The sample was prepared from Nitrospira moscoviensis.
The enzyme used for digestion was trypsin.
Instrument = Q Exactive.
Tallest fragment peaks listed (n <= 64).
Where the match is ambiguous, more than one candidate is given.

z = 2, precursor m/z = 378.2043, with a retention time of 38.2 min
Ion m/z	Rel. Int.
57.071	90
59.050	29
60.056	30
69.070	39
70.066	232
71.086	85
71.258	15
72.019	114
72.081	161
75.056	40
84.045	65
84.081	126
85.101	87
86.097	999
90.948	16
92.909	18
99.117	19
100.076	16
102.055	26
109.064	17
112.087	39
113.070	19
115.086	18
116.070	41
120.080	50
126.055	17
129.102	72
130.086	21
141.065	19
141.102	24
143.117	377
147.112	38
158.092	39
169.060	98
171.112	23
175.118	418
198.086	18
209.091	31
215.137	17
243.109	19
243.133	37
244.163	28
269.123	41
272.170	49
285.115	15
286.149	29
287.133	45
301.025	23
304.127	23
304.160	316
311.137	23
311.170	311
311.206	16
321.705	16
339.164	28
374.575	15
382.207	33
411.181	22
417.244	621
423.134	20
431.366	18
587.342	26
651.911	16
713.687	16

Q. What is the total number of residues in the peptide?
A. 7 amino acid residues.

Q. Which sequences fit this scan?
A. (pyro)-QGGILER
Confidence: confident

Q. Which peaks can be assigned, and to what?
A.
ion	m/z
immonium L/I	86.097
y3	417.244
y1	175.118
int(GI-CO)	143.117
y2	304.160
a4	311.170
b2	169.060
a1	84.045
y2-NH3	287.133
immonium R-NH3	112.087
y1-NH3	158.092
int(LE)	243.133
y2-H2O	286.149
b4	339.164
immonium E	102.055
y5	587.342
int(GI)	171.112
a2	141.065
a3	198.086
int(LE-CO)	215.137

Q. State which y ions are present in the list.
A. y1, y2, y3 and y5.